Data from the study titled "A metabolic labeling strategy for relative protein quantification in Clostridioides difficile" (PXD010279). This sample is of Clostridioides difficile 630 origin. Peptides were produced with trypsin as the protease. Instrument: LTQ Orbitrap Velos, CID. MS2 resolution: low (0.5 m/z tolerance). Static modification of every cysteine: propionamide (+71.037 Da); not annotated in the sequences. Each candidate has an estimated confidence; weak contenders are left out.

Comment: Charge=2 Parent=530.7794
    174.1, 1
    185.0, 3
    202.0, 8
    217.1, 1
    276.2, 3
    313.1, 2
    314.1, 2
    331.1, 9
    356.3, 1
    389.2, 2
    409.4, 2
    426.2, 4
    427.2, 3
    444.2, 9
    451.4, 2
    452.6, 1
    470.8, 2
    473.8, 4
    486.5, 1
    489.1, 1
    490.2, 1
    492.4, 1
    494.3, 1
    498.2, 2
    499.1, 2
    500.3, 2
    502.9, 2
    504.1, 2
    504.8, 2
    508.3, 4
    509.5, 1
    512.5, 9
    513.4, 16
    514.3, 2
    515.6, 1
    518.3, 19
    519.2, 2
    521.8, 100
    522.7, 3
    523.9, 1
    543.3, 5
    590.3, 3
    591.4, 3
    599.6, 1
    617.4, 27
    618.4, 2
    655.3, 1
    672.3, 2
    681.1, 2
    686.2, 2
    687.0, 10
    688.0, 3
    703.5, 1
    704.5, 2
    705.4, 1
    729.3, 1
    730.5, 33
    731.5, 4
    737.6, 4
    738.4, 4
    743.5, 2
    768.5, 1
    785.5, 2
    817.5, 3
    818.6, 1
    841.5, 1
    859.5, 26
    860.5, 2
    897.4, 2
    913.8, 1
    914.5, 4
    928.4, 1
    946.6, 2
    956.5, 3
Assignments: 185.0 = b2-NH3, 202.0 = b2, 276.2 = y2, 331.1 = b3, 389.2 = y3, 426.2 = b4-H2O, 444.2 = b4, 473.8 = y8++, 518.3 = y4, 519.2 = y4 isotope, 521.8 = precursor-H2O++, 543.3 = b5, 617.4 = y5, 618.4 = y5 isotope, 672.3 = b6, 730.5 = y6, 731.5 = y6 isotope, 785.5 = b7, 859.5 = y7, 860.5 = y7 isotope, 897.4 = b8-NH3, 914.5 = b8, 946.6 = y8
Possible identities:
1. NSELVEIEK [0.99]
Chemical formula: C45H77N11O18; Calculated monoisotopic mass: 1059.5448 Da; Error: -0.5 ppm; Bond coverage: 8 of 8; Residues whose order the peaks leave open: none